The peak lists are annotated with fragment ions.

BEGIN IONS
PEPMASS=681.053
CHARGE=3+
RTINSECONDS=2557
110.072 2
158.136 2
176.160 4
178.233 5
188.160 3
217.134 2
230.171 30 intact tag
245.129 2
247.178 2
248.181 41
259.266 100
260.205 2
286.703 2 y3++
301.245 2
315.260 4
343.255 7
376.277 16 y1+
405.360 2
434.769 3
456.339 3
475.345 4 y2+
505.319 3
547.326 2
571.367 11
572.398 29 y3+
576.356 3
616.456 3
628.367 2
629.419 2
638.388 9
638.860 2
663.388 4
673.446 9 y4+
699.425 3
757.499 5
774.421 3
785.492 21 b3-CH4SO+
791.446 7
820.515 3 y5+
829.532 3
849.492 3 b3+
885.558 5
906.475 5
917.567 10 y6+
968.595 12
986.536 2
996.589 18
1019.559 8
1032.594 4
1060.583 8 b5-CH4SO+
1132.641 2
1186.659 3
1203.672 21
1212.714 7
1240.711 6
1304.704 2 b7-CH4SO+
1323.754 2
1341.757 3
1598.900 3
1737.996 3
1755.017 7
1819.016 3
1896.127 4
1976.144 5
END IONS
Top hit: [TMT6plex]-M[Oxidation]K[TMT6plex]DM[Oxidation]QPFTPVK[TMT6plex]
Assignment confidence: firm, 99%
Modifications: a TMT 6/10/11-plex tag on the N-terminus, oxidation on M1, a TMT 6/10/11-plex tag on K2, oxidation on M4 and a TMT 6/10/11-plex tag on K11 | Molecular formula: C83[13C]12H156N17[15N]3O24S2 | Share of listed intensity explained: 27% | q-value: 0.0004 | Protein match: Protein CotJA (cotJA, Q45536) | Position in protein: 1-11 | Neutral mass: 2040.137 Da

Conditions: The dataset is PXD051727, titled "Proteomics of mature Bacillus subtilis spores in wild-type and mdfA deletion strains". The origin of the sample is Bacillus subtilis PY79. The digesting enzyme was trypsin. Acquisition instrument: Orbitrap Fusion.